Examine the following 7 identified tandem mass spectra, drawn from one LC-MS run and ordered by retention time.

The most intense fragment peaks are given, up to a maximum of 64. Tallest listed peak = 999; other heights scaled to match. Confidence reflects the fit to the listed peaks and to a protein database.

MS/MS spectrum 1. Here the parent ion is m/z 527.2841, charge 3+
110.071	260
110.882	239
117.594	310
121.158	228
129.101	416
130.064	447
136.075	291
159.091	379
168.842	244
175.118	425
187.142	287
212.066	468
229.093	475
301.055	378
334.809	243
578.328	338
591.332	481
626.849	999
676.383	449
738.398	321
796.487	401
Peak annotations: y1 at 175.12, y9(2+) at 591.33, y10(2+) at 626.85, y11(2+) at 676.38, b2 at 229.09, b2-17 at 212.07, imm(H) at 110.07, imm(W) at 159.09
Proposed peptide: NNVAWTIAELHRR 0.90
Taxon: Nitrospira moscoviensis
Measured neutral mass: 1578.830 Da

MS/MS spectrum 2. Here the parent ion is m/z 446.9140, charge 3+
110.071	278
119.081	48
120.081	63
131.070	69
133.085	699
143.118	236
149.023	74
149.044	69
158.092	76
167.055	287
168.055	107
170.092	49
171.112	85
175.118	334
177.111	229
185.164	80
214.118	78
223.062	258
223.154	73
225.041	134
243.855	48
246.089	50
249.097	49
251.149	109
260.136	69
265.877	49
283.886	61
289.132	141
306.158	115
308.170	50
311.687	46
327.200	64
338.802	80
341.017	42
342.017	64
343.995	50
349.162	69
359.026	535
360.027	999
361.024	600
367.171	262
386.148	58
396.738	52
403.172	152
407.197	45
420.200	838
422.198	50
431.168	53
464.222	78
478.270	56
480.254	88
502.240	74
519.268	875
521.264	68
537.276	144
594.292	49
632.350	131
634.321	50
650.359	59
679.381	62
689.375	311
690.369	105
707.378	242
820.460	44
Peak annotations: y1 at 175.12, y2 at 306.16, y3 at 420.20, y4 at 519.27, y4(2+) at 260.14, y5 at 632.35, y6 at 689.38, b3 at 367.17, b4 at 480.25, b5 at 537.28, b6 at 650.36, b7 at 707.38, b8 at 820.46, y1-17 at 158.09, y2-17 at 289.13, y3-17 at 403.17, y4-17 at 502.24, y5-17(2+) at 308.17, y9-17(2+) at 478.27, b3-18 at 349.16, a7 at 679.38, internal LG-28 at 143.12, internal LG at 171.11, internal VN at 214.12, internal HL-28 at 223.15, internal NM at 246.09, internal HL at 251.15, internal LVN at 327.20, imm(H) at 110.07
Proposed peptide: TQHLGLGLVNMR 0.99
Taxon: Nitrospira moscoviensis
Measured neutral mass: 1337.720 Da

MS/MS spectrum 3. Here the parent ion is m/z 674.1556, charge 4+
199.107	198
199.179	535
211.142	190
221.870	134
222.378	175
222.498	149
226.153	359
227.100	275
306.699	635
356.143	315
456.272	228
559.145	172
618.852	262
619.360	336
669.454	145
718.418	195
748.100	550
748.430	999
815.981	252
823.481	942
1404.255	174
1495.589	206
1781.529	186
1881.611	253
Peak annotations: y5(2+) at 306.70, y8(2+) at 456.27, y11(2+) at 618.85, y13(2+) at 718.42, y15(2+) at 823.48, y20(3+) at 748.10, a2 at 199.18, internal PE-28 at 199.11, internal IP at 211.14, internal PK at 226.15, internal PE at 227.10, internal PEE at 356.14, y20(3+) isotope at 748.43
Proposed peptide: IIPKPEELKPIAKPIDLADLRPAR 0.90
Taxon: Nitrospira moscoviensis
Measured neutral mass: 2692.593 Da

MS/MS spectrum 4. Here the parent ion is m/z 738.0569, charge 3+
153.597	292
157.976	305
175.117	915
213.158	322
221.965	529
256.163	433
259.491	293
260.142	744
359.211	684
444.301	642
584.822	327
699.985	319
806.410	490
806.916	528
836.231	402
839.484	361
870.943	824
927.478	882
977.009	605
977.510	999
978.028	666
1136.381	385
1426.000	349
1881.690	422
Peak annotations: y1 at 175.12, y3 at 444.30, y13(2+) at 806.41, y14(2+) at 870.94, y15(2+) at 927.48, y16(2+) at 977.01, b2 at 260.14, b3 at 359.21, y7-17 at 839.48, internal VI at 213.16, y13(2+) isotope at 806.92, y16(2+) isotope at 977.51
Proposed peptide: MKVIEIAFTC[Carbamidomethyl]YPVTDLRR 0.90
Taxon: Nitrospira moscoviensis
Measured neutral mass: 2211.149 Da

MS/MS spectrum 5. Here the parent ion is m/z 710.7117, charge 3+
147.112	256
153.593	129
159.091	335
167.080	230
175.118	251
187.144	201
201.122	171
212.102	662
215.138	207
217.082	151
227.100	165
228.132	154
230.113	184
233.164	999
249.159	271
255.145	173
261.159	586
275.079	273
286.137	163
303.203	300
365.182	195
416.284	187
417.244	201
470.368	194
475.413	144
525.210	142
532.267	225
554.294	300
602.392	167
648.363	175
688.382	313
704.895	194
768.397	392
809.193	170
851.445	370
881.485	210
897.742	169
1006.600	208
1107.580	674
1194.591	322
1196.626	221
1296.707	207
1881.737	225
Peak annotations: y1 at 147.11, y3 at 303.20, y4 at 416.28, y6 at 602.39, y10 at 1006.60, y13(2+) at 648.36, y14(2+) at 704.90, b3 at 230.11, b3-18 at 212.10, internal DIG at 286.14
Proposed peptide: GTAYITDIGMTGPLHSVIGVK 0.90
Taxon: Nitrospira moscoviensis
Measured neutral mass: 2129.113 Da
Probable second peptide in the scan: LFINC[Carbamidomethyl]ATLSPEIHVDIER, charge 3, m/z 709.70; its peaks: y1 at 175.12, b2 at 261.16, y3 at 417.24, y4 at 532.27, y6 at 768.40, y7 at 881.49, y9 at 1107.58

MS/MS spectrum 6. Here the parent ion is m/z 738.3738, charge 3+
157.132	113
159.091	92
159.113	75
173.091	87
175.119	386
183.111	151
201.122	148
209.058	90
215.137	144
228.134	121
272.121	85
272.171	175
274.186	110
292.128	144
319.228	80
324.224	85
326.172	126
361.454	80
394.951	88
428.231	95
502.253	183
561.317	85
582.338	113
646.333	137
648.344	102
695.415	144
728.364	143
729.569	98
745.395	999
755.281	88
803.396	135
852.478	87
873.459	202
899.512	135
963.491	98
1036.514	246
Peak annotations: y1 at 175.12, y4 at 561.32, y5 at 648.34, y6 at 745.40, y7 at 873.46, y8 at 1036.51, b2 at 201.12, y6-17 at 728.36, y7-18(2+) at 428.23, b2-18 at 183.11, internal VGA at 228.13, internal GVD at 272.12, internal YQ at 292.13, imm(W) at 159.09
Proposed peptide: ISTTYGVDVGAIYQPSSWLR 0.90
Taxon: Nitrospira moscoviensis
Measured neutral mass: 2212.100 Da

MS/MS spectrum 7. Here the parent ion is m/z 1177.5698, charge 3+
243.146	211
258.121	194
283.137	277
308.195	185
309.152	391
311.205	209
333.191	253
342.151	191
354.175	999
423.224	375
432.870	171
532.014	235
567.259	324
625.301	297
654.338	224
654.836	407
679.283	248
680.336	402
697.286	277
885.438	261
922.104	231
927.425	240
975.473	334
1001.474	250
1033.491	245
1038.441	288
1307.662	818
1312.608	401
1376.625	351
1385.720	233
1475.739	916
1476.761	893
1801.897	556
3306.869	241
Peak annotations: y2 at 333.19, y4 at 625.30, y6 at 885.44, y10 at 1307.66, y10(2+) at 654.34, y12 at 1475.74, y16 at 1801.90, b6 at 697.29, b9 at 1038.44, b13 at 1376.63, b6-18 at 679.28, internal QPG at 283.14, internal PPI at 308.20, internal PGAQ at 354.18, internal PPID at 423.22, internal PPM[Oxidation]PGA at 567.26
Proposed peptide: PEHTMTPPM[Oxidation]PGAIPGAQPGTAPAPPIDFLEYWK 0.90
Taxon: Nitrospira moscoviensis
Measured neutral mass: 3529.688 Da

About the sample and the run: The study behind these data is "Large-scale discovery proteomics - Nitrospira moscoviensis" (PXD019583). Source species: Nitrospira moscoviensis. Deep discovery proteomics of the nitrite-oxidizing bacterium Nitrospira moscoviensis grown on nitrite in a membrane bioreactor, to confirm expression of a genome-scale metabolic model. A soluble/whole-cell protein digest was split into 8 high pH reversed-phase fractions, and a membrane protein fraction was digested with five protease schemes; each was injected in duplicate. Proteins were proteolysed with trypsin. These spectra were measured on Q Exactive.